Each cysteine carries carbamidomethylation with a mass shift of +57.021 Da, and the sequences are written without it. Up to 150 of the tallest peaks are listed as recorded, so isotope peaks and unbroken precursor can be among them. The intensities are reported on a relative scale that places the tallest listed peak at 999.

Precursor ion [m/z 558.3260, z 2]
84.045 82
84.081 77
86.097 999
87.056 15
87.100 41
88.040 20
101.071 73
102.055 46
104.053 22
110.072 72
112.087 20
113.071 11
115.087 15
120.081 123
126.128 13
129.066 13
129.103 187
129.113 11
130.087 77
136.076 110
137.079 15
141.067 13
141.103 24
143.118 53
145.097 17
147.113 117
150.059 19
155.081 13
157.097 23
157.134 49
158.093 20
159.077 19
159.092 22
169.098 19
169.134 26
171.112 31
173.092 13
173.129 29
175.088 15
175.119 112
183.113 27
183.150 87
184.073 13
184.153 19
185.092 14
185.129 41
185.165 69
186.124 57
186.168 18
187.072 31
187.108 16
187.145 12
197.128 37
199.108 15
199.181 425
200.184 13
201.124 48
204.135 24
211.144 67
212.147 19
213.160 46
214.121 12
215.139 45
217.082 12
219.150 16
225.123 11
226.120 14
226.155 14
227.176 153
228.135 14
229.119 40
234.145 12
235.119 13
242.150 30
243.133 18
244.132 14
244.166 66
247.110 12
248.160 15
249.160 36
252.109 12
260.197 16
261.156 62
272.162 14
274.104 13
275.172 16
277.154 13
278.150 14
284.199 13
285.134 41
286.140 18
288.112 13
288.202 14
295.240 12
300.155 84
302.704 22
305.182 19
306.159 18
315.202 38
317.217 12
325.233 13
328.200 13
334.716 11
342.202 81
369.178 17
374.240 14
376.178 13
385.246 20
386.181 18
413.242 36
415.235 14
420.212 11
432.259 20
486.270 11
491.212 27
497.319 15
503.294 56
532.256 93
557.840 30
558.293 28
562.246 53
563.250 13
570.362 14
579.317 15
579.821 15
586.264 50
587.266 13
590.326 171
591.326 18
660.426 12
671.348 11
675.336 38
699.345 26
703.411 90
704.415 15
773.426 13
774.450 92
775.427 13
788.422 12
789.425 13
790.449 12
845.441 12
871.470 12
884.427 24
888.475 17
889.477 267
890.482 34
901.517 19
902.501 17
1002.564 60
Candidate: ILDALSASGLR
Estimated confidence: 0.99
Close rivals: none found
Mods: none; Formula: C48H86N14O16; Intensity explained: 51%; Backbone bonds with an ion: 9 of 10; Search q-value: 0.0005; From protein: tRNA (guanine(26)-N(2))-dimethyltransferase (trm-1, Q23270); Position in protein: 94-104; Protein's organism: Caenorhabditis elegans; Stretches of unproven order: S8-G9
Annotated peaks: 86.10 -> immonium L/I; 87.10 -> immonium L/I isotope; 88.04 -> immonium D; 112.09 -> immonium R-NH3; 129.11 -> immonium R; 141.07 -> int SA-H2O; 143.12 -> int GL-CO; 157.13 -> int AL-CO; 158.09 -> y1-NH3; 159.08 -> int SA; 171.11 -> int GL; 173.13 -> int LS-CO; 175.12 -> y1; 183.11 -> int LS-H2O; 185.13 -> int AL; 187.07 -> int DA; 199.18 -> a2; 200.18 -> a2 isotope; 201.12 -> int LS; 227.18 -> b2; 229.12 -> int LD; 272.16 -> int ALS; 288.20 -> y2; 300.16 -> int LDA; 328.20 -> y3-NH3; 342.20 -> b3; 385.25 -> a4; 413.24 -> b4; 415.24 -> y4-NH3; 432.26 -> y4; 486.27 -> y5-NH3; 503.29 -> y5; 590.33 -> y6; 591.33 -> y6 isotope; 703.41 -> y7; 704.42 -> y7 isotope; 774.45 -> y8; 871.47 -> y9-H2O; 889.48 -> y9; 890.48 -> y9 isotope; 1002.56 -> y10
Likely also present: FHTEALQGLLADDNK (3+, m/z 557.95): 147.11 -> y1; 261.16 -> y2; 285.13 -> b2; 386.18 -> b3; 491.21 -> y4; 562.25 -> y5; 586.26 -> b5; 675.34 -> y6; 699.35 -> b6; 788.42 -> y7; 845.44 -> y8; 884.43 -> b8

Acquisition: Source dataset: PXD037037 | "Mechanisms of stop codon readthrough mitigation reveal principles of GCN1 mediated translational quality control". The study covers Caenorhabditis elegans and Homo sapiens. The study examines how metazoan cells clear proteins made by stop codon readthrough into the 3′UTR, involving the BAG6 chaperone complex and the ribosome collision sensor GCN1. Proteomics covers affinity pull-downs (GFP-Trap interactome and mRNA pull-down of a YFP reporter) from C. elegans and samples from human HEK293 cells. Enzyme used for proteolysis: trypsin. Fragment spectra were generated by HCD and measured on Q Exactive HF.